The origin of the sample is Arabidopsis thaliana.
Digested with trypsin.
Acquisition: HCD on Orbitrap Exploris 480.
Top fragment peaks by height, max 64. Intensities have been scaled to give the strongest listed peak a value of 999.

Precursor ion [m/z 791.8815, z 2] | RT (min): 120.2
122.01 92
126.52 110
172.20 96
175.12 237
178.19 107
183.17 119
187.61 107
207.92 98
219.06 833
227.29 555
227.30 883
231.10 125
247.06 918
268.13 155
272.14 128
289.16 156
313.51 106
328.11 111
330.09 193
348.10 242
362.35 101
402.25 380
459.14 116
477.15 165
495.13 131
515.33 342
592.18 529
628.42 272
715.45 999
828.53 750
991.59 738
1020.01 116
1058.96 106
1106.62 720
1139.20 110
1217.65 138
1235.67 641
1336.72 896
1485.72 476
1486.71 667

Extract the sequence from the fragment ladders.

The precursor at m/z 791.8815 with charge 2+ has a neutral mass of 1581.748 Da.

Here is the y series, read from the C-terminus and starting from water plus a proton (19.018):
y1 175.12: +156.10 = R
y2 289.16: +114.04 = N
y3 402.25: +113.09 = L/I
y4 515.33: +113.08 = L/I
y5 628.42: +113.09 = L/I
y6 715.45: +87.03 = S
y7 828.53: +113.08 = L/I
y8 991.59: +163.06 = Y
y9 1106.62: +115.03 = D
y10 1235.67: +129.05 = E
y11 1336.72: +101.05 = T
y12 1485.72: +149.00 = C(+45.99)
Step from the last y ion to MH+: 97.04 = P

b series | from N-terminus | start H+ (1.007):
b2 247.06: +246.05 = maybe C(+45.99) + P, or D + M; order not shown
b3 348.10: +101.04 = T
b4 477.15: +129.05 = E
b5 592.18: +115.03 = D

The spectrum is assigned to PC(mmts)TEDYLSLILNR, calculated mass 1581.753 Da. The steps do not tell L from I, so the letters chosen there are not shown by the ladders.

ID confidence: 0.99
Matched peaks:
  175.12 y1+
  219.06 a2+
  231.10 TE internal
  247.06 b2+
  272.14 y2-NH3+
  289.16 y2+
  330.09 b3-H2O+
  348.10 b3+
  402.25 y3+
  459.14 b4-H2O+
  477.15 b4+
  495.13 C(mmts)TED internal
  515.33 y4+
  592.18 b5+
  628.42 y5+
  715.45 y6+
  828.53 y7+
  991.59 y8+
  1106.62 y9+
  1217.65 y10-H2O+
  1235.67 y10+
  1336.72 y11+
  1485.72 y12+
  1486.71 y12+ M+1